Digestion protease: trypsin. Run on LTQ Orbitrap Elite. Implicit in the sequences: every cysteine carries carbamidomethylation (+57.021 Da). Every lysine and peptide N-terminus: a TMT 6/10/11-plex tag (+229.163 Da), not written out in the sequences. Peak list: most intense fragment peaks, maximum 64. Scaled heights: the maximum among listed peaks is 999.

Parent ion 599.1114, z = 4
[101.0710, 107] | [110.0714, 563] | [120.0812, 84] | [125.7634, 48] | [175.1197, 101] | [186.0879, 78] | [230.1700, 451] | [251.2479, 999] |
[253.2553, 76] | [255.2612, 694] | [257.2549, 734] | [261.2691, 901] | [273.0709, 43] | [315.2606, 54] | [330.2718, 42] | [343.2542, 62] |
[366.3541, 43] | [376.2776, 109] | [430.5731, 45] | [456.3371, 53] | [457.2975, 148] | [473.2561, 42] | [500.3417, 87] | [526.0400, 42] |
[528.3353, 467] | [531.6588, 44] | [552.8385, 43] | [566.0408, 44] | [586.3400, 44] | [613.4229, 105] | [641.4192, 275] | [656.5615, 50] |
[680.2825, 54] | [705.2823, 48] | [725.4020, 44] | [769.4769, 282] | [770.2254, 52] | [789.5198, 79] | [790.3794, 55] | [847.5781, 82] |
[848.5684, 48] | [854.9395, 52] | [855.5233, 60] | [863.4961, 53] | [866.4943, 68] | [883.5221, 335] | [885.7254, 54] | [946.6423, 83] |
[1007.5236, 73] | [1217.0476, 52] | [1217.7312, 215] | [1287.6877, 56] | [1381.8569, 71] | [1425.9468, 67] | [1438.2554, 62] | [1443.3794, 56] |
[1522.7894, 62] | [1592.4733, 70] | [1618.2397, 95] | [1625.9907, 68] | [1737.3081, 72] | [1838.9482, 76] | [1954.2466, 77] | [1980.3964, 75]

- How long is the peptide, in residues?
  15 residues long.

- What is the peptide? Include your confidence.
  LNAIQNHGQEIVNKK - secure

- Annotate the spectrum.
  376.28 is y1, 847.58 is y3, 946.64 is y4, 343.25 is b1, 457.30 is b2, 528.34 is b3, 641.42 is b4, 769.48 is b5, 883.52 is b6, 866.49 is b6-NH3, 315.26 is a1, 500.34 is a3, 613.42 is a4, 855.52 is a6, 101.07 is immonium Q, 110.07 is immonium H, 230.17 is cleaved tag